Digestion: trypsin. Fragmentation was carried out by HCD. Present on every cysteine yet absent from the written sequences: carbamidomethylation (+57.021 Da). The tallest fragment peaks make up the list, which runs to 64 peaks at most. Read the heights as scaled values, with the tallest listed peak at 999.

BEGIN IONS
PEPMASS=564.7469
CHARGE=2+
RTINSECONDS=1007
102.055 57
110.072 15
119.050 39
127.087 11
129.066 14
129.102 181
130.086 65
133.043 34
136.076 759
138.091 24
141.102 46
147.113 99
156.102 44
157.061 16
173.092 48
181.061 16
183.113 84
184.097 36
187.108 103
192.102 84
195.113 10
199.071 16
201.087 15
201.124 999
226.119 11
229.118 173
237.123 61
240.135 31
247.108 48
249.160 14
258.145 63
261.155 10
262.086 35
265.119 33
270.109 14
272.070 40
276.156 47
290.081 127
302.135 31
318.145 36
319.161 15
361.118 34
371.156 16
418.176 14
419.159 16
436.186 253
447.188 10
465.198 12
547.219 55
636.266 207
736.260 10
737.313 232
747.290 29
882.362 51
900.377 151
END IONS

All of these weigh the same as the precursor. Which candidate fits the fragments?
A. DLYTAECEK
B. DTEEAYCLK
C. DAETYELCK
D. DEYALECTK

Selected: A, DLYTAECEK. The matched b and y ions number 7 for A, 1 for B, 1 for C and 1 for D.

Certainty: very high
Fragment annotation: y1+ +K (147.113), y2+ +E (276.156), y3+ +C (436.186), y5+ +AE (636.266), y6+ +T (737.313), y7+ +Y (900.377), b2+ +DL (229.118), y1-H2O+ (129.102), y1-NH3+ (130.086), y2-H2O+ (258.145), y3-H2O+ (418.176), y3-NH3+ (419.159), y4-H2O+ (547.219), y7-H2O+ (882.362), a2+ (201.124), int TA (173.092), int AE (201.087), int YT-CO (237.123), int YT-H2O (247.108), int EC-CO (262.086), int YT (265.119), int EC-H2O (272.070), int EC (290.081), int TAE (302.135), int AEC (361.118), int YTAE (465.198), imm. E (102.055), imm. C(cam) (133.043), imm. Y (136.076)